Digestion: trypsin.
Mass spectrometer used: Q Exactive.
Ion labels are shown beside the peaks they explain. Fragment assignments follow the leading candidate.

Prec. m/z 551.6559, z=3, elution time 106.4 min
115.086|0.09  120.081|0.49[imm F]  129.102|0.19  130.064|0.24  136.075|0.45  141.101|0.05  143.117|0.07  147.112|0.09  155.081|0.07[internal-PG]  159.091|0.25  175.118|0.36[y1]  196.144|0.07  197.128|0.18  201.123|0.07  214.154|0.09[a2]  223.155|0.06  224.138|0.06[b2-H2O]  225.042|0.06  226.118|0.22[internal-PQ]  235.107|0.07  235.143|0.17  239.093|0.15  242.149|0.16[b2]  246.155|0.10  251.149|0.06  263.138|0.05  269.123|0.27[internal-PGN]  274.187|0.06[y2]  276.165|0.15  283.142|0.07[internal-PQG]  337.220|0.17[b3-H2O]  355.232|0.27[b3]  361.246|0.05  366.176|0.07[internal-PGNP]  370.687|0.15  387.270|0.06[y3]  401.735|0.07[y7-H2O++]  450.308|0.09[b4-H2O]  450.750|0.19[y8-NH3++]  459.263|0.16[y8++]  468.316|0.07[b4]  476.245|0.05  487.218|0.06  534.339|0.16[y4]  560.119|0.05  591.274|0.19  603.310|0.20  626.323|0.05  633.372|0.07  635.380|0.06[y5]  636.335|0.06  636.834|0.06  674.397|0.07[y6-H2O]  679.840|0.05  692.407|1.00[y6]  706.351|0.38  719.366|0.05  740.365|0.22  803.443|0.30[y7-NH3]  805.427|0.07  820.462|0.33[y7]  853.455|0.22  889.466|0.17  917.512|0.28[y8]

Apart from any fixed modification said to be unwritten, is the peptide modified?
No, there is none to report.

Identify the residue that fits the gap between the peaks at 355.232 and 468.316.
Spacing 113.084 -> leucine or isoleucine (L/I), residue mass 113.084.

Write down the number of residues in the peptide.
Its length is 15 residues.

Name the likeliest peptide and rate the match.
QLLLPGNPQGTFLVR (very high)